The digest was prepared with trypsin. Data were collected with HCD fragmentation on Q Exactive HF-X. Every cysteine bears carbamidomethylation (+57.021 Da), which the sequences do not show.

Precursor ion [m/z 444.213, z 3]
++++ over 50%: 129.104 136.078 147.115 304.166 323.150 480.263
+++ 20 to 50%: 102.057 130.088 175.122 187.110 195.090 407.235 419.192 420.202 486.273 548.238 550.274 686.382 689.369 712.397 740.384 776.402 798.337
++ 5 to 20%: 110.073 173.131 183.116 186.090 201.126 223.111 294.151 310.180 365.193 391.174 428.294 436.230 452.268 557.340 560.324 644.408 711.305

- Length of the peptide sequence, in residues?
  Residue count: 11.

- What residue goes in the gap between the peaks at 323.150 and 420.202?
  Measured gap 97.052 versus residue mass 97.053: a match to proline (P).

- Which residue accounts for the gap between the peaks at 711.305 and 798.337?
  With a residue mass of 87.032, serine (S) matches the gap of 87.032.

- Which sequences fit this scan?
  - GHQPLSYEN(deam)ER (99%)

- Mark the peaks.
  imm. E	102.057
imm. H	110.073
imm. Y	136.078
y1	175.122
b2	195.090
y2	304.166
b3	323.150
y3	419.192
b4	420.202
y4	548.238
y5	711.305
y6	798.337

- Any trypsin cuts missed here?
  There are none.

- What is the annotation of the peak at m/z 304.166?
  m/z 304.166: y2, the last 2 residues (ER), charge 1+.